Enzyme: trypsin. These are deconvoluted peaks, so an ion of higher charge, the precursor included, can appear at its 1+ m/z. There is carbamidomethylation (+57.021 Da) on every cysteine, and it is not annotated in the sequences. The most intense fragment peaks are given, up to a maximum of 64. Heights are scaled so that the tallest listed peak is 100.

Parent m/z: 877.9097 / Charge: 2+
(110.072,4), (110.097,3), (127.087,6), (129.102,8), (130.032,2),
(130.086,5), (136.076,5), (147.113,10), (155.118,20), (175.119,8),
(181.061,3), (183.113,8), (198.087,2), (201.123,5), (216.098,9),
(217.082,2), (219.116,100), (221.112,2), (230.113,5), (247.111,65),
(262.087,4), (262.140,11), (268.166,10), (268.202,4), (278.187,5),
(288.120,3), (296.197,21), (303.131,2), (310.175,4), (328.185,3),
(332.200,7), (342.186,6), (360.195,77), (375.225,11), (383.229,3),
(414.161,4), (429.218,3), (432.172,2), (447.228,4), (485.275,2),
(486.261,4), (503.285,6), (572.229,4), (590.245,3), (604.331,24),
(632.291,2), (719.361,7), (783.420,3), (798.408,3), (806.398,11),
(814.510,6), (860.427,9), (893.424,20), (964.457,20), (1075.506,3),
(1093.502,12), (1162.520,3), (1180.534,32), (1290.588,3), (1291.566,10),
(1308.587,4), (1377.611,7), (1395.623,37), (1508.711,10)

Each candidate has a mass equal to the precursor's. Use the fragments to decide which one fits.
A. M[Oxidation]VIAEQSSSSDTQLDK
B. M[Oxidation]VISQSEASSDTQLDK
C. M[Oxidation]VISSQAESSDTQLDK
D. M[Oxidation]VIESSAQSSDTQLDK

Answer B: M[Oxidation]VISQSEASSDTQLDK. The b and y ions that match come to 12 for A, 17 for B, 15 for C and 12 for D.

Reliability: confident
Ions assigned:
129.102	y(1)-H2O
130.086	y(1)-NH3
147.113	y(1)
183.113	b(2)-CH4SO
198.087	int. SQ-H2O
201.123	int. IS
216.098	int. SQ
217.082	int. SE
219.116	a(2)
230.113	int. TQ
247.111	b(2)
262.140	y(2)
288.120	int. SEA
296.197	b(3)-CH4SO
303.131	int. SQS
332.200	a(3)
342.186	b(3)-H2O
360.195	b(3)
375.225	y(3)
383.229	b(4)-CH4SO
429.218	b(4)-H2O
432.172	int. SQSE
447.228	b(4)
485.275	y(4)-H2O
486.261	y(4)-NH3
503.285	y(4)
604.331	y(5)
719.361	y(6)
806.398	y(7)
893.424	y(8)
964.457	y(9)
1093.502	y(10)
1162.520	y(11)-H2O
1180.534	y(11)
1290.588	y(12)-H2O
1291.566	y(12)-NH3
1308.587	y(12)
1377.611	y(13)-H2O
1395.623	y(13)
1508.711	y(14)